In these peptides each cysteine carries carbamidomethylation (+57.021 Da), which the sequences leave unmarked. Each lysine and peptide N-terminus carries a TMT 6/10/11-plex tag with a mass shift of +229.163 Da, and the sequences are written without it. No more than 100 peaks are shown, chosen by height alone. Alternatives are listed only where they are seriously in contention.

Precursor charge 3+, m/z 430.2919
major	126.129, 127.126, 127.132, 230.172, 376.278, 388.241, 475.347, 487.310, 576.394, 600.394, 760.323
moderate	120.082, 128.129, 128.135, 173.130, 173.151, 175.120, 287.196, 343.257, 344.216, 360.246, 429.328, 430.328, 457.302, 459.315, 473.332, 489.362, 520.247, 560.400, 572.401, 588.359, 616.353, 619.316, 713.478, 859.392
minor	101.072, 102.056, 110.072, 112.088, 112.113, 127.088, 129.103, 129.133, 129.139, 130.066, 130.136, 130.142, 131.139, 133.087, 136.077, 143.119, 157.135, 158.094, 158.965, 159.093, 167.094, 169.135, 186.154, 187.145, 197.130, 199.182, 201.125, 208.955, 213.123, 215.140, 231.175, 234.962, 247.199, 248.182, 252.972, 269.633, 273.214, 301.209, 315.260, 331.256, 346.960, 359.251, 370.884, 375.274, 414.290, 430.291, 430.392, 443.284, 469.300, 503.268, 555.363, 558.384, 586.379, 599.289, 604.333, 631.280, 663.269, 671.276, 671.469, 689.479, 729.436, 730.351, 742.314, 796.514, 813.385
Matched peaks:
* 376.278 = y1 +K
* 475.347 = y2 +V
* 576.394 = y3 +T
* 689.479 = y4 +I
* 287.196 = b1 +G
* 388.241 = b2 +T
* 487.310 = b3 +V
* 600.394 = b4 +L
* 713.478 = b5 +I
* 359.251 = y1-NH3
* 558.384 = y3-H2O
* 671.469 = y4-H2O
* 469.300 = b3-H2O
* 796.514 = b6-H2O
* 360.246 = a2
* 459.315 = a3
* 572.401 = a4
* 430.291 = prec³⁺
* 173.130 = internal-TV-CO
* 187.145 = internal-IT-CO
* 197.130 = internal-IT-H2O
* 201.125 = internal-TV
* 215.140 = internal-IT
* 230.172 = cleaved tag
* 126.129 = reporter ion
* 127.126 = reporter ion
* 127.132 = reporter ion
* 128.129 = reporter ion
* 128.135 = reporter ion
* 129.133 = reporter ion
* 129.139 = reporter ion
* 130.136 = reporter ion
* 130.142 = reporter ion
* 131.139 = reporter ion
* 231.175 = cleaved tag+i
Shortlist:
#1 GTVLITVK: confident
Modified residues: only the fixed ones; Chemical formula: C54[13C]8H111N11[15N]2O15; Theoretical neutral mass: 1287.8532 Da; Bonds covered: 7 of 7; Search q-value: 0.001; Protein match: Carbamoyl phosphate synthase large chain (carB2, Q0K8Y0); Stretches of unproven order: none

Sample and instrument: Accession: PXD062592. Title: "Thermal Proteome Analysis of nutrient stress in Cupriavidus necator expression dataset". The biological source of the sample is Cupriavidus necator H16. The sample: strain: H16; material: cells. The enzyme used for digestion was trypsin. The instrument was Q Exactive. Processing: isotope clusters collapsed and converted to charge 1; other peaks left as measured.